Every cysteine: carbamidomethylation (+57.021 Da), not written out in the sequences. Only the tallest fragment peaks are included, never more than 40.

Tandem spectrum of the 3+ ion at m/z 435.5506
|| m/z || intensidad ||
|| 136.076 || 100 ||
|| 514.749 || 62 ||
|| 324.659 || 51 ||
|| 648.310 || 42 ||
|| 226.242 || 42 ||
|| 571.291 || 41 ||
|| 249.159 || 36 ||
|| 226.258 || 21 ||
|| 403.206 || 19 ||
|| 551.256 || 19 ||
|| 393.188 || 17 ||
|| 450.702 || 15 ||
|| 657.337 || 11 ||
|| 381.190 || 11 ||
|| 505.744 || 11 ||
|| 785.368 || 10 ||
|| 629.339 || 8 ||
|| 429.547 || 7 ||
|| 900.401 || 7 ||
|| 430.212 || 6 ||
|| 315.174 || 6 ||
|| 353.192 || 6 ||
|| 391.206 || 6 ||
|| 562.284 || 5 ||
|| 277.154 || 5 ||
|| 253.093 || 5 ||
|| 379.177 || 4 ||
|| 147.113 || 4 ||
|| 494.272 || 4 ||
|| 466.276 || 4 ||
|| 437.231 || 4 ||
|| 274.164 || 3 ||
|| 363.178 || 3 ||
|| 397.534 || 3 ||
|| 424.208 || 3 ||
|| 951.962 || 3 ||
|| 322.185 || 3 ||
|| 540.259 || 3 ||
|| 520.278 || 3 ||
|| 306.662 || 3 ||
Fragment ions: [(322.185, "y2"), (551.256, "y4"), (648.310, "y5"), (324.659, "y5++"), (785.368, "y6"), (393.188, "y6++"), (900.401, "y7"), (450.702, "y7++"), (514.749, "y8++"), (571.291, "y9++"), (277.154, "b2"), (520.278, "b4"), (657.337, "b5"), (505.744, "y8-H2O++"), (562.284, "y9-H2O++"), (249.159, "a2"), (629.339, "a5"), (429.547, "p-H2O+++"), (253.093, "int. DH"), (381.190, "int. KDH"), (494.272, "int. LKDH"), (136.076, "immonium Y")]
Top candidate: YLKDHPDNFR
Conf.: 0.99
Other contenders: none
Chemical formula: C59H85N17O17; Matched intensity: 77%; Bonds covered: 7 of 9; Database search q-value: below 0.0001; Observed mass: 1303.630 Da; Residues the ladder does not order: D7-N8, F9-R10

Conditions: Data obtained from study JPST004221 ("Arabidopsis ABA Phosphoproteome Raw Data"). The sample derives from Arabidopsis thaliana. Phosphopeptides enriched by HAMMOC (hydroxy acid-modified metal oxide chromatography); label-free quantification by data-dependent acquisition on a Q Exactive. Sample details: strain: Col-0; genotype: wild type; material: root; treatment: abscisic acid (ABA); dose: 50 µM; time: 0 min; extract: phosphopeptide enrichment (HAMMOC). For digestion, trypsin was used. Spectra were recorded on Q Exactive using HCD fragmentation.